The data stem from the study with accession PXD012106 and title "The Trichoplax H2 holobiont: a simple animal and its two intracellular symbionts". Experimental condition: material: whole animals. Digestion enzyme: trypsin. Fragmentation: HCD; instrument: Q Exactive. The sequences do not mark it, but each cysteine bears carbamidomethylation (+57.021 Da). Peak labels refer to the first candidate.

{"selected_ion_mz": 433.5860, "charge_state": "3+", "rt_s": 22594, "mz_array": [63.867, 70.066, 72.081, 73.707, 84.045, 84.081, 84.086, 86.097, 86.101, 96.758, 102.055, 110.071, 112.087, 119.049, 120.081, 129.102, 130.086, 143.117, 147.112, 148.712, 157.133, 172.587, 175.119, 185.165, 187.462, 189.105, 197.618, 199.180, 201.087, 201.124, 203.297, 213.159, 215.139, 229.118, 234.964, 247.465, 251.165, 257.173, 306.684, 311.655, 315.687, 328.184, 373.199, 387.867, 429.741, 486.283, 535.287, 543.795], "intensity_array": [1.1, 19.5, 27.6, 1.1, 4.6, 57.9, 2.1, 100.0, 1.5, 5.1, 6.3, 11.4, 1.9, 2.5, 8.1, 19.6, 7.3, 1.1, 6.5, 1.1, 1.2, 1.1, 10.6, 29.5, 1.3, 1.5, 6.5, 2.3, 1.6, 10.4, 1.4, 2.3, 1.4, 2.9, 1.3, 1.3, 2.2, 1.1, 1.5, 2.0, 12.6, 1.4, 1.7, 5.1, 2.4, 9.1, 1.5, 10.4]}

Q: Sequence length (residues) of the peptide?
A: Number of residues: 11.

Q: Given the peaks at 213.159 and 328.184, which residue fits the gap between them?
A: The gap comes to 115.025. The residue that fits is aspartate (D), residue mass 115.027.

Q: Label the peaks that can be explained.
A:
y1: 175.119
y4(2+): 251.165
y5(2+): 315.687
y6(2+): 373.199
y7(2+): 429.741
y8(2+): 486.283
y9(2+): 543.795
b2: 213.159
b3: 328.184
y5-H2O(2+): 306.684
y9-NH3(2+): 535.287
a2: 185.165
internal DL-CO: 201.124
internal DL: 229.118
immonium V: 72.081
immonium E-H2O: 84.045
immonium L/I: 86.097
immonium E: 102.055
immonium R-NH3: 112.087

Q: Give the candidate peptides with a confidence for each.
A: LVDLLDEGIRR, 99%

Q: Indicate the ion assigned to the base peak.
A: The peak at m/z 86.097 is immonium L/I: the immonium ion of leucine or isoleucine.

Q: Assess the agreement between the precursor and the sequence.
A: Calculated m/z: 433.5857; error: +0.6 ppm.